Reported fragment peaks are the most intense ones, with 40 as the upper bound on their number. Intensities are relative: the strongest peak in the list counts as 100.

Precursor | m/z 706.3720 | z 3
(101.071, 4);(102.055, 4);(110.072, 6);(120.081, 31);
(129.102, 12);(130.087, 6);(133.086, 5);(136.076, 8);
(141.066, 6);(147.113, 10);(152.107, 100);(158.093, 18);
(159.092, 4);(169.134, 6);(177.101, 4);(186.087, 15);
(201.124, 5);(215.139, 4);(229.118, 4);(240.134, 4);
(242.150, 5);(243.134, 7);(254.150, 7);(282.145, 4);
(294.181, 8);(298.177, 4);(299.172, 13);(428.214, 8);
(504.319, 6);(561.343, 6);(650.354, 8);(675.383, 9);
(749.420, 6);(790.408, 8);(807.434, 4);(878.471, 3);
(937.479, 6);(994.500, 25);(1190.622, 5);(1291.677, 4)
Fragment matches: 147.113 (y1 +K), 294.181 (y2 +F), 504.319 (y4 +PL), 561.343 (y5 +G), 675.383 (y6 +N), 790.408 (y7 +D), 937.479 (y8 +F), 994.500 (y9 +G), 1190.622 (y10 +K(cr)), 1291.677 (y11 +T), 186.087 (b2 +NA), 299.172 (b3 +L), 428.214 (b4 +E), 129.102 (y1-H2O), 130.087 (y1-NH3), 282.145 (b3-NH3), 158.093 (a2), 201.124 (EV-CO internal), 215.139 (LT internal), 229.118 (EV internal), 243.134 (LE internal), 254.150 (K(cr)G internal), 298.177 (TK(cr) internal), 102.055 (immonium E), 120.081 (immonium F)
First choice: NALEVEGLTK(cr)GFDNGPLFK, probability 99%
Modified residues: crotonylation on K10; Calculated mass: 2116.0841 Da; Explained intensity: 57%; Backbone bonds with an ion: 13 of 18; From protein: Probable ATP-binding protein YbiT (ybiT, P0A9U5); Taxon: Escherichia coli; Order not shown by the fragments: N1-A2, V5-L8, P16-L17

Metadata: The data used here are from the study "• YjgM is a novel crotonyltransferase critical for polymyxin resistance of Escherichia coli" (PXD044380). Taxon: Escherichia coli. Experimental condition: material: whole-cell protein; genotype: wild type; extract: crotonyl-lysine peptide enrichment. Enzyme used for proteolysis: trypsin. MS2 spectra: HCD, acquired on Q Exactive.